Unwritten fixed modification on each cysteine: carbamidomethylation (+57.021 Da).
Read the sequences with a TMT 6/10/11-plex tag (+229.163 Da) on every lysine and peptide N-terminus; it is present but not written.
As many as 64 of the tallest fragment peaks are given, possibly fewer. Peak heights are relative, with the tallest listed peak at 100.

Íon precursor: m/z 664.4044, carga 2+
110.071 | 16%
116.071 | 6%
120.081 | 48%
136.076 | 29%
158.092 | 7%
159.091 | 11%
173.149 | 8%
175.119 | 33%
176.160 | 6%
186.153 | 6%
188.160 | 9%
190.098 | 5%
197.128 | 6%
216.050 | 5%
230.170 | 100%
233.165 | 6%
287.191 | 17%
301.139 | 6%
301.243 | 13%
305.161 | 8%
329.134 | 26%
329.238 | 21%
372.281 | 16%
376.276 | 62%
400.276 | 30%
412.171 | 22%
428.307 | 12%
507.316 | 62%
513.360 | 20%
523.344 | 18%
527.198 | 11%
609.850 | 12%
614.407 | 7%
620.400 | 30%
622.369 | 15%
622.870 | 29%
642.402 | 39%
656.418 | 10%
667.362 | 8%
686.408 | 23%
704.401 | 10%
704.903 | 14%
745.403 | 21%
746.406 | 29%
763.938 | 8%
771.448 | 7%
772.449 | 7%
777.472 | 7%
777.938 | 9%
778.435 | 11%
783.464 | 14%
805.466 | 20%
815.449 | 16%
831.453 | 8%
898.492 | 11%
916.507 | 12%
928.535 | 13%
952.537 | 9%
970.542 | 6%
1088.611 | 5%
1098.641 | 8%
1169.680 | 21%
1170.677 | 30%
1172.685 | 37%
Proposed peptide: GLLEYFK
Probability correct: 0.99
Modifications: only the fixed ones
Mass error: -0.8 ppm
Bonds covered: 6 of 6
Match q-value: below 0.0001
Measured neutral mass: 1326.794 Da
Peak annotations:
376.276  y1 +K
523.344  y2 +F
686.408  y3 +Y
815.449  y4 +E
928.535  y5 +L
287.191  b1 +G
400.276  b2 +L
513.360  b3 +L
642.402  b4 +E
805.466  b5 +Y
952.537  b6 +F
372.281  a2
614.407  a4
777.472  a5
120.081  immonium F
136.076  immonium Y
230.170  tag ion

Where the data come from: Sampled organism(s): Mus musculus. Tissue-resolved proteome and N-glycoproteome atlas of adult male and female C57BL/6N mice across many tissues. Each tissue was analysed as a TMT 11-plex set of five males and five females plus a pooled reference. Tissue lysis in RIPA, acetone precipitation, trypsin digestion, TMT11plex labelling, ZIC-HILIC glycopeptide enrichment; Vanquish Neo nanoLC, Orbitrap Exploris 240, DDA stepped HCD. Recorded for this sample: strain: C57BL/6N; sex: male and female mixed in TMT set. Cleaved with trypsin. Acquisition: HCD on Orbitrap Exploris 240.